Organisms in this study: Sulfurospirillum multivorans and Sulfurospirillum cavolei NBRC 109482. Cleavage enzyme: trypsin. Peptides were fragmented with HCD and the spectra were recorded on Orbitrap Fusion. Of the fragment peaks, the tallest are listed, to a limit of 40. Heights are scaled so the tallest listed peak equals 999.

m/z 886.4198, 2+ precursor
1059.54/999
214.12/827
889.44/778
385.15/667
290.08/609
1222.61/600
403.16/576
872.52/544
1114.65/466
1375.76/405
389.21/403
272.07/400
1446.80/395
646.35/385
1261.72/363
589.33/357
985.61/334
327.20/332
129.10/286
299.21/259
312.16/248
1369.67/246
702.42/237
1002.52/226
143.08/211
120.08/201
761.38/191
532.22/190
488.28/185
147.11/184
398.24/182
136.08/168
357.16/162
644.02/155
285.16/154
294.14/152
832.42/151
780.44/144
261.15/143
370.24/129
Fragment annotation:
120.08	imm F
129.10	y_1-H2O+
136.08	imm Y
147.11	y_1+
261.15	y_2+
272.07	b_2-H2O+
290.08	b_2+
385.15	b_3-H2O+
389.21	y_4+
403.16	b_3+
488.28	y_5+
532.22	b_4-H2O+
589.33	y_6+
646.35	y_7+
761.38	y_8+
832.42	y_9+
889.44	y_10+
1002.52	y_11+
1059.54	y_12+
1222.61	y_13+
1369.67	y_14+
Candidates:
* EC[+57.0215]LFYGLGADGTVGANK, probability 99%
Mods: carbamidomethylation on C2
Elemental formula: C77H118N20O26S
Share of listed intensity explained: 58%
Observed mass: 1770.825 Da
Order taken from the database: E1-C2, G14-A15
Further peaks fit a co-eluting peptide: AAALANFELGLLAENKK [z=2] - b_2+ 143.08, b_3+ 214.12, b_4+ 327.20, b_5+ 398.24, y_6+ 702.42, y_8+ 872.52, y_9+ 985.61, y_10+ 1114.65, y_11+ 1261.72, y_12+ 1375.76, y_13+ 1446.80